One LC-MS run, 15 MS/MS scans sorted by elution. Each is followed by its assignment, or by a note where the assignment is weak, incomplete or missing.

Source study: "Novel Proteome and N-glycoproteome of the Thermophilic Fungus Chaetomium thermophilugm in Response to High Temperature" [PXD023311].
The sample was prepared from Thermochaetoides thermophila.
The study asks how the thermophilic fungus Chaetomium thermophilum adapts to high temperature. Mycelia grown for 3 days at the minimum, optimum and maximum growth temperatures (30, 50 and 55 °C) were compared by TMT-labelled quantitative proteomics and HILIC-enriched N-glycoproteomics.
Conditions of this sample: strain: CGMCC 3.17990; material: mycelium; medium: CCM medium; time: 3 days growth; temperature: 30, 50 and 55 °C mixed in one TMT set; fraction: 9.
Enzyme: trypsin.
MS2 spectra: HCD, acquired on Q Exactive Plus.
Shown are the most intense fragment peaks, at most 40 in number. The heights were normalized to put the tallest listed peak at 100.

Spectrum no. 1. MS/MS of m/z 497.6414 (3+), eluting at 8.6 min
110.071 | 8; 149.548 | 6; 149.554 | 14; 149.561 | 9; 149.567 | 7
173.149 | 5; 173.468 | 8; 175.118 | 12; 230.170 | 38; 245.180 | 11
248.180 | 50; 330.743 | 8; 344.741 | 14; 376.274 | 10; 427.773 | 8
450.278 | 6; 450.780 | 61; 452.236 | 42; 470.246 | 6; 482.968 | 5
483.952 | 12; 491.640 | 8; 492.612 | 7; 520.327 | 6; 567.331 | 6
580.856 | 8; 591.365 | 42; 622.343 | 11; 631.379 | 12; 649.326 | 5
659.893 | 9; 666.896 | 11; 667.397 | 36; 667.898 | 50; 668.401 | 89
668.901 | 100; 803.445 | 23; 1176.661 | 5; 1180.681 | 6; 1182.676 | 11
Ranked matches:
  (+229.16)-TK(+229.16)PDAGSK(+229.16) 0.99
Calculated monoisotopic mass: 1489.9073 Da
Mass error: -3.3 ppm
Explained intensity: 27%
Protein's organism: Chaetomium thermophilum
Neutral mass: 1489.902 Da
Peak assignments:
  230.17 tag ion
  344.74 b2^2+
  376.27 y1
  450.78 b4^2+
  491.64 prec-18^3+
  520.33 y3
  580.86 y7^2+
  591.37 y4
  803.45 y6

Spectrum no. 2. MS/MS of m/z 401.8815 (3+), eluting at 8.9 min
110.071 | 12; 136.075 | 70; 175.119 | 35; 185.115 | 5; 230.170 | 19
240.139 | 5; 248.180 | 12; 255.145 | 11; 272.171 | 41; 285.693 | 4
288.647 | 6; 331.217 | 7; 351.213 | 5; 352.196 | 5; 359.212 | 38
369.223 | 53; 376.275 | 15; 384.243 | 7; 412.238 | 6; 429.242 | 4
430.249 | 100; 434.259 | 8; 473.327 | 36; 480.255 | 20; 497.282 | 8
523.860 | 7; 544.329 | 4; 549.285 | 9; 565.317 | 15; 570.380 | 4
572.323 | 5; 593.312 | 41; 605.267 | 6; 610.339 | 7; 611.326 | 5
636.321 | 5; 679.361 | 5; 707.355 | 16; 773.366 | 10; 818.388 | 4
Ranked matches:
  (+229.16)-EAYNQPPR 0.99
Calculated monoisotopic mass: 1202.6247 Da
Mass error: -1.7 ppm
Explained intensity: 75%
Protein's organism: Chaetomium thermophilum
Neutral mass: 1202.623 Da
Peak assignments:
  136.08 imm Y
  175.12 y1
  185.12 y3^2+
  230.17 tag ion
  255.15 y2-17
  272.17 y2
  331.22 a1
  351.21 y3-18
  352.20 y3-17
  359.21 b1
  369.22 y3
  412.24 b2-18
  430.25 b2
  480.26 y4-17
  497.28 y4
  565.32 a3
  593.31 b3
  611.33 y5
  679.36 a4
  707.36 b4
  818.39 b5-17

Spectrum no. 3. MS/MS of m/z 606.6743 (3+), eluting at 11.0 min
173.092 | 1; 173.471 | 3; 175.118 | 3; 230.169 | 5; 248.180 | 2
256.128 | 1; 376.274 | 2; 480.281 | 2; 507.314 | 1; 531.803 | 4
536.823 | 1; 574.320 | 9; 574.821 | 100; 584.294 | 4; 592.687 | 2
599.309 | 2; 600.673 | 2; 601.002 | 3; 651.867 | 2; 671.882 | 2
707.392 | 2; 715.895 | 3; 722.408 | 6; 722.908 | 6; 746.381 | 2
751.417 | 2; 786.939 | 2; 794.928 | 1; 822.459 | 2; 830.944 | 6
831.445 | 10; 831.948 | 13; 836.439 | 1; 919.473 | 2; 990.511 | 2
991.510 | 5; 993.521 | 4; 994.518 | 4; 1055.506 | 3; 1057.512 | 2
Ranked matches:
  (+229.16)-EK(+229.16)ENITEQAAAR 0.90
Calculated monoisotopic mass: 1817.0049 Da
Mass error: -2.1 ppm
Explained intensity: 13%
Protein's organism: Chaetomium thermophilum
Neutral mass: 1817.001 Da
Peak assignments:
  175.12 y1
  230.17 tag ion
  480.28 b4^2+
  536.82 b5^2+
  600.67 prec-18^3+
  601.00 prec-17^3+
  651.87 b7^2+
  707.39 b8-17^2+
  715.90 b8^2+
  746.38 y7
  751.42 b9^2+
  786.94 b10^2+
  822.46 b11^2+

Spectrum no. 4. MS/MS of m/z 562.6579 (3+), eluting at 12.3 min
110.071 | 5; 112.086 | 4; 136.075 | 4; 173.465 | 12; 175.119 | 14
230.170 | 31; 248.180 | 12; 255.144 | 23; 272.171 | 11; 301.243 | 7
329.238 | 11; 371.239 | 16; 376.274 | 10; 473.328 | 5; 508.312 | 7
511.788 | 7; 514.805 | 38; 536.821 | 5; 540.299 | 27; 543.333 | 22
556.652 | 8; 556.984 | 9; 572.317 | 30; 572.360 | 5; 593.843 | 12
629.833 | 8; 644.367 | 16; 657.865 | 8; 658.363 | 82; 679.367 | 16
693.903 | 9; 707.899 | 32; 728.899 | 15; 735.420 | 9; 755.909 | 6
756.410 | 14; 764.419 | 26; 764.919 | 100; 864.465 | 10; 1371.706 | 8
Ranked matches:
  (+229.16)-VVDDK(+229.16)GNEVPR 0.99
Calculated monoisotopic mass: 1684.9514 Da
Mass error: +0.3 ppm
Explained intensity: 56%
Protein's organism: Chaetomium thermophilum
Neutral mass: 1684.952 Da
Peak assignments:
  112.09 imm R-17
  175.12 y1
  230.17 tag ion
  255.14 y2-17
  272.17 y2
  301.24 a1
  329.24 b1
  371.24 y3
  508.31 b5^2+
  514.81 y7^2+
  536.82 b6^2+
  543.33 b3
  556.65 prec-18^3+
  556.98 prec-17^3+
  572.32 y8^2+
  593.84 b7^2+
  629.83 y9^2+
  658.36 b4
  679.37 y10^2+
  707.90 b9^2+

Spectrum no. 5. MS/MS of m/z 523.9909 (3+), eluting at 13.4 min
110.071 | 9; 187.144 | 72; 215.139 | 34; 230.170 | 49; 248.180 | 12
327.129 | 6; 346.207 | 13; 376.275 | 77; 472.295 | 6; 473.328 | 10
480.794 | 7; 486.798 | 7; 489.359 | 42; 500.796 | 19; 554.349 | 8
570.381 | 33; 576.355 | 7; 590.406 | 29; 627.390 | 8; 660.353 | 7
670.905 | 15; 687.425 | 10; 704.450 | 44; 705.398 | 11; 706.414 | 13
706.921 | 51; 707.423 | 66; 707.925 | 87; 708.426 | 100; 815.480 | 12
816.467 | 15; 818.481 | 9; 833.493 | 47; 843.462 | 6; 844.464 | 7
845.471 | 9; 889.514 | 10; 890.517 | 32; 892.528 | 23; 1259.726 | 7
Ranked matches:
  (+229.16)-SYYK(+229.16)PPK(+229.16) 0.90
Calculated monoisotopic mass: 1568.9535 Da
Mass error: -1.7 ppm
Explained intensity: 19%
Protein's organism: Chaetomium thermophilum
Neutral mass: 1568.951 Da
Peak assignments:
  230.17 tag ion
  376.28 y1
  473.33 y2
  500.80 b4^2+
  570.38 y3
  627.39 y6^2+

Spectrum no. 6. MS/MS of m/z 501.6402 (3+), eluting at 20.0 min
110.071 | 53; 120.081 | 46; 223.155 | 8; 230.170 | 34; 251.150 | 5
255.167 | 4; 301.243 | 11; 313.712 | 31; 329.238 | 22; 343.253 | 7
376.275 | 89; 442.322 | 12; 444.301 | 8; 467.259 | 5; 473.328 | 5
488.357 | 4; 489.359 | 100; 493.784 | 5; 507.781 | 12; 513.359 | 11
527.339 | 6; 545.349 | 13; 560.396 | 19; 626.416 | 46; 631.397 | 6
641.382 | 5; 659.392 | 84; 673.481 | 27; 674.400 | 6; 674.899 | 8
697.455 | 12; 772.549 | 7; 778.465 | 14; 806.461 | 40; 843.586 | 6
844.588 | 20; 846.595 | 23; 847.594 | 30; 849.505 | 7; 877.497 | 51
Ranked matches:
  (+229.16)-LTTNFAHIK(+229.16) 0.99
Calculated monoisotopic mass: 1501.9022 Da
Mass error: -2.3 ppm
Explained intensity: 75%
Protein's organism: Chaetomium thermophilum
Neutral mass: 1501.899 Da
Peak assignments:
  110.07 imm H
  120.08 imm F
  223.16 internal HI-28
  230.17 tag ion
  251.15 internal HI
  313.71 y3^2+
  343.25 b1
  376.28 y1
  444.30 b2
  489.36 y2
  507.78 b7^2+
  527.34 b3-18
  545.35 b3
  626.42 y3
  631.40 a4
  641.38 b4-18
  659.39 b4
  697.46 y4
  778.47 a5
  806.46 b5
  849.51 a6
  877.50 b6

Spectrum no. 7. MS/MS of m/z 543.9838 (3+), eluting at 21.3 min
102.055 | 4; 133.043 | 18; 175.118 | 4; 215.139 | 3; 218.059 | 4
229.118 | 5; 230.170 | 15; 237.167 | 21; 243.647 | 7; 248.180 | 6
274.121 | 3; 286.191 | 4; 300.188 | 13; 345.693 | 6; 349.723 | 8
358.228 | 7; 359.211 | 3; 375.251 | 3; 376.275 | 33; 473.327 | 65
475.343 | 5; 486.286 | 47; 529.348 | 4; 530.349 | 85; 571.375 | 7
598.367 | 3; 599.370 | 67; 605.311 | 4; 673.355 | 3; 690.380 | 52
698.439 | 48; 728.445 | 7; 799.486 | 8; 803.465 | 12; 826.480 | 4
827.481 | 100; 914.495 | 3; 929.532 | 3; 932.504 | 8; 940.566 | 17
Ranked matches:
  (+229.16)-QQLVELC(+57.02)GPK(+229.16) 0.99
Calculated monoisotopic mass: 1628.9326 Da
Mass error: -1.8 ppm
Explained intensity: 89%
Protein's organism: Chaetomium thermophilum
Neutral mass: 1628.930 Da
Peak assignments:
  102.06 imm E
  133.04 imm C(cam)
  218.06 internal C(+57.02)G
  229.12 internal VE
  230.17 tag ion
  237.17 y2^2+
  274.12 internal LC(+57.02)
  345.69 y4^2+
  358.23 b1
  376.28 y1
  473.33 y2
  486.29 b2
  530.35 y3
  571.38 a3
  599.37 b3
  673.36 y4-17
  690.38 y4
  698.44 b4
  799.49 a5
  803.47 y5
  827.48 b5
  914.50 y6-18
  932.50 y6
  940.57 b6

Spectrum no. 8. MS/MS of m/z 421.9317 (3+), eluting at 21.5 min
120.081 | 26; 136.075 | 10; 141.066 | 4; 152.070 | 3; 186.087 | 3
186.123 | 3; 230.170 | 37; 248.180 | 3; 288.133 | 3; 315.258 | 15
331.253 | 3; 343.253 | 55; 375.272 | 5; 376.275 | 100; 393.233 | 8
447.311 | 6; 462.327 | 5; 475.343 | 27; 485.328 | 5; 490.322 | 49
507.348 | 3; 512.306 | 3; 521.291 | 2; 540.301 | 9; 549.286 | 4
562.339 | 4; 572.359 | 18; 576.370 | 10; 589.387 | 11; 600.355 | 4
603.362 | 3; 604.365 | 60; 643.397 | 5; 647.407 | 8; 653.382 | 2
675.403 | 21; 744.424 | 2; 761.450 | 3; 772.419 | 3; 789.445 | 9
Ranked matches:
  (+229.16)-IFNANVK(+229.16) 0.99
Calculated monoisotopic mass: 1262.7753 Da
Mass error: -1.6 ppm
Explained intensity: 84%
Protein's organism: Chaetomium thermophilum
Neutral mass: 1262.773 Da
Peak assignments:
  120.08 imm F
  186.09 internal NA
  230.17 tag ion
  315.26 a1
  343.25 b1
  376.28 y1
  462.33 a2
  475.34 y2
  490.32 b2
  572.36 y3-17
  576.37 a3
  589.39 y3
  604.37 b3
  643.40 y4-17
  647.41 a4
  675.40 b4
  761.45 a5
  772.42 b5-17
  789.45 b5

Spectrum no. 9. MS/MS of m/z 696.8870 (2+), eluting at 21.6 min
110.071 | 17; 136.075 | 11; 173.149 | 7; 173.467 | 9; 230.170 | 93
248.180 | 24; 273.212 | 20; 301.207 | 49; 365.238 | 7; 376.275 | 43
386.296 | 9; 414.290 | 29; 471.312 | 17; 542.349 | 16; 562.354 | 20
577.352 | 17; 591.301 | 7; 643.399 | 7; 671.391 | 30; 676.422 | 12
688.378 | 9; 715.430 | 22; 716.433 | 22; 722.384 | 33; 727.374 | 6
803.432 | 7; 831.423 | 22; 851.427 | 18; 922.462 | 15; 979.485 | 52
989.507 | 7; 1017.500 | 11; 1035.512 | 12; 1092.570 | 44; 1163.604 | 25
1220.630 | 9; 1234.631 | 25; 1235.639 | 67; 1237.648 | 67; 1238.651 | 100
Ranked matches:
  (+229.16)-ALGAEC(+57.02)WK(+229.16) 0.99
Calculated monoisotopic mass: 1391.7637 Da
Mass error: -3.1 ppm
Explained intensity: 54%
Protein's organism: Chaetomium thermophilum
Neutral mass: 1391.759 Da
Peak assignments:
  230.17 tag ion
  273.21 a1
  301.21 b1
  376.28 y1
  386.30 a2
  414.29 b2
  471.31 b3
  542.35 b4
  562.35 y2
  643.40 a5
  671.39 b5
  688.38 prec-17^2+
  722.38 y3
  803.43 a6
  831.42 b6
  851.43 y4
  922.46 y5
  979.49 y6
  989.51 a7
  1017.50 b7
  1092.57 y7

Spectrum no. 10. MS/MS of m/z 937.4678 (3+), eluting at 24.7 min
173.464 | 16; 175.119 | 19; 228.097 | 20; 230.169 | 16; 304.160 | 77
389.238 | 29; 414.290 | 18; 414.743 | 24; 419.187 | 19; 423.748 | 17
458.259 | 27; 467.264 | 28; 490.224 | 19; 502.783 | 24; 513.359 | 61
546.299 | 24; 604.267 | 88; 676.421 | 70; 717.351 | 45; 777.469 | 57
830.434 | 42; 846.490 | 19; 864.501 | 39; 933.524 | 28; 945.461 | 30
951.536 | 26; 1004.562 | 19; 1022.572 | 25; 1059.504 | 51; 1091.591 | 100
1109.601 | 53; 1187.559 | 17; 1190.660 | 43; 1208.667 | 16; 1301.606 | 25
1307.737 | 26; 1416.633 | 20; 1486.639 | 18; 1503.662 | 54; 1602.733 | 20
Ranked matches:
  (+229.16)-ALVYTSSASVVSDNQNDLINADER 0.99
Calculated monoisotopic mass: 2809.3933 Da
Mass error: -4.2 ppm
Explained intensity: 85%
Protein's organism: Chaetomium thermophilum
Neutral mass: 2809.382 Da
Peak assignments:
  175.12 y1
  230.17 tag ion
  304.16 y2
  414.29 b2
  419.19 y3
  490.22 y4
  513.36 b3
  604.27 y5
  676.42 b4
  717.35 y6
  777.47 b5
  830.43 y7
  846.49 b6-18
  864.50 b6
  933.52 b7-18
  945.46 y8
  951.54 b7
  1004.56 b8-18
  1022.57 b8
  1059.50 y9
  1091.59 b9-18
  1109.60 b9
  1187.56 y10
  1190.66 b10-18
  1208.67 b10
  1301.61 y11
  1307.74 b11
  1416.63 y12
  1486.64 y13-17
  1503.66 y13
  1602.73 y14

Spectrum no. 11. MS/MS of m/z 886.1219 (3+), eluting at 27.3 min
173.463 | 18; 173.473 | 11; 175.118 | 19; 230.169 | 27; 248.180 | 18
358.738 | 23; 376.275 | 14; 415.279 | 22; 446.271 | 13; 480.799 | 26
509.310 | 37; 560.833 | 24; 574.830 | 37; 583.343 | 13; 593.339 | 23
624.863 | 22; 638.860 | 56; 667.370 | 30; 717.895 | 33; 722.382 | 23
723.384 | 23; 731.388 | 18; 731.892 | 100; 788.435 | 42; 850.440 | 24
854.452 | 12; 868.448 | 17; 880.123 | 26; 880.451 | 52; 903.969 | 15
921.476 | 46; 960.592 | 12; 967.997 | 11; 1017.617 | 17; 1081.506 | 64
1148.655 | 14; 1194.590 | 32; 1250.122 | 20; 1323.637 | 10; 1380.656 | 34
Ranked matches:
  (+229.16)-K(+229.16)ELMGMQGELC(+57.02)AQEFGLTR 0.99
Calculated monoisotopic mass: 2655.3588 Da
Mass error: -5.6 ppm
Explained intensity: 81%
Protein's organism: Chaetomium thermophilum
Neutral mass: 2655.344 Da
Peak assignments:
  175.12 y1
  230.17 tag ion
  358.74 b2^2+
  415.28 b3^2+
  446.27 y4
  480.80 b4^2+
  509.31 b5^2+
  574.83 b6^2+
  593.34 y5
  638.86 b7^2+
  667.37 b8^2+
  722.38 y6
  723.38 b9-17^2+
  731.89 b9^2+
  788.44 b10^2+
  850.44 y7
  868.45 b11^2+
  880.12 prec-18^3+
  880.45 prec-17^3+
  903.97 b12^2+
  921.48 y8
  960.59 b4
  968.00 b13^2+
  1017.62 b5
  1081.51 y9
  1148.66 b6
  1194.59 y10
  1323.64 y11
  1380.66 y12

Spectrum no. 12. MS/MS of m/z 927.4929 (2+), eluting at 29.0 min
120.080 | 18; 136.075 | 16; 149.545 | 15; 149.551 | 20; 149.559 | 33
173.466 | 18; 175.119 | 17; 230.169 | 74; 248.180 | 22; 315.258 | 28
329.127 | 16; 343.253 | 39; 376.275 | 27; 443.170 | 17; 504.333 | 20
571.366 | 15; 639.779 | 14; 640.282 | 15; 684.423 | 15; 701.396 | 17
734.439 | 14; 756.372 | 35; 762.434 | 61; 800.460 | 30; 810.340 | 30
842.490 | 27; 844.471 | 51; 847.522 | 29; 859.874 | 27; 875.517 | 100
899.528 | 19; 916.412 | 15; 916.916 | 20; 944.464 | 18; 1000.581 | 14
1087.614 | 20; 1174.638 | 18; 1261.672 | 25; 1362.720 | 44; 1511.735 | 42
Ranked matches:
  (+229.16)-IPPELMPDDETVLR 0.60
Neutral mass: 1852.971 Da
Peak assignments:
  175.12 y1
  230.17 tag ion
  315.26 a1
  343.25 b1
  756.37 y13^2+
  944.46 y8
  1511.74 y13

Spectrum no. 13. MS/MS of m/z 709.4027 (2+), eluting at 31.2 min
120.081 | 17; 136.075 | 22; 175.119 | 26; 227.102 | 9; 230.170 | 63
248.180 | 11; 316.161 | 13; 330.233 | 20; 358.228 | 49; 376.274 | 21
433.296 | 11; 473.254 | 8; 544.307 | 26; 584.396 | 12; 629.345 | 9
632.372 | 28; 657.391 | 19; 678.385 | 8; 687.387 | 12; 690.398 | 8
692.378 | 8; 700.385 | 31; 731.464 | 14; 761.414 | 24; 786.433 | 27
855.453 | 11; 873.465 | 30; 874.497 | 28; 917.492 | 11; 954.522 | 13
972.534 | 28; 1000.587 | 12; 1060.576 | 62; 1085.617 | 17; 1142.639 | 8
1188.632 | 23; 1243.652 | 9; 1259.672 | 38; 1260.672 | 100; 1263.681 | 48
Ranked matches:
  (+229.16)-QWIESVLGTR 0.99
Calculated monoisotopic mass: 1416.7928 Da
Mass error: -1.4 ppm
Explained intensity: 53%
Protein's organism: Chaetomium thermophilum
Neutral mass: 1416.791 Da
Peak assignments:
  175.12 y1
  230.17 tag ion
  316.16 y3-17
  330.23 a1
  358.23 b1
  544.31 b2
  632.37 y6
  657.39 b3
  761.41 y7
  786.43 b4
  855.45 b5-18
  873.47 b5
  874.50 y8
  954.52 b6-18
  972.53 b6
  1060.58 y9
  1085.62 b7
  1142.64 b8

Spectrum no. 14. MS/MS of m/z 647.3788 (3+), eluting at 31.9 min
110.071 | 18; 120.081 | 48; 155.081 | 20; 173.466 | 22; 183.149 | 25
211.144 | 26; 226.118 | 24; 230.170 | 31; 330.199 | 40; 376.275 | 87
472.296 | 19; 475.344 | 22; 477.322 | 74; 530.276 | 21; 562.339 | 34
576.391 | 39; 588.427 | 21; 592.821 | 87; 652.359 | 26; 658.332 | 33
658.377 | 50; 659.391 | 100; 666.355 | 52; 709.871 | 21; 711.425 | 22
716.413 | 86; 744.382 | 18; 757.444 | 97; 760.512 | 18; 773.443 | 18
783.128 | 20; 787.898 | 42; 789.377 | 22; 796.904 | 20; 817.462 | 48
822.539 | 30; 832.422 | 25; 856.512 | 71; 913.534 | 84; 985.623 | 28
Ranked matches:
  (+229.16)-ELWVVGPLTGPGEK(+229.16) 0.99
Calculated monoisotopic mass: 1939.1184 Da
Mass error: -2.0 ppm
Explained intensity: 52%
Protein's organism: Chaetomium thermophilum
Neutral mass: 1939.115 Da
Peak assignments:
  155.08 internal GP
  183.15 internal PL-28
  211.14 internal PL
  230.17 tag ion
  330.20 y4^2+
  376.28 y1
  472.30 b2
  562.34 y3
  658.38 b3
  659.39 y4
  716.41 y5
  757.44 b4
  817.46 y6
  856.51 b5
  913.53 b6

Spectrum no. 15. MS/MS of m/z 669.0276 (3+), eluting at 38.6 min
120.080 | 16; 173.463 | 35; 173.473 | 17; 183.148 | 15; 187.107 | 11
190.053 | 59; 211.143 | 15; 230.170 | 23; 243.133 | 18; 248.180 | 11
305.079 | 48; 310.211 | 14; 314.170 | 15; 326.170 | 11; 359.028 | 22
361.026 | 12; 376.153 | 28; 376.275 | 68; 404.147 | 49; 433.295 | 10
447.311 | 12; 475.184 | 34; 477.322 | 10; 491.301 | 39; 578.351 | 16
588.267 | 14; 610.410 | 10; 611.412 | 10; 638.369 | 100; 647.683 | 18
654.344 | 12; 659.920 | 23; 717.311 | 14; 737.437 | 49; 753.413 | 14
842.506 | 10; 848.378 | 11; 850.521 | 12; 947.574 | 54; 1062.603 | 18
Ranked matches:
  (+42.01)-M(+15.99)DVALEILDPLVFDK(+229.16) 0.99
Calculated monoisotopic mass: 2004.0692 Da
Mass error: -4.1 ppm
Explained intensity: 73%
Protein's organism: Chaetomium thermophilum
Neutral mass: 2004.061 Da
Peak assignments:
  120.08 imm F
  183.15 internal PL-28
  190.05 b1
  211.14 internal PL
  230.17 tag ion
  243.13 internal LE
  305.08 b2
  310.21 internal PLV
  314.17 internal ALE
  326.17 internal LDP
  376.15 a3
  376.28 y1
  404.15 b3
  475.18 b4
  491.30 y2
  588.27 b5
  638.37 y3
  717.31 b6
  737.44 y4
  850.52 y5
  947.57 y6
  1062.60 y7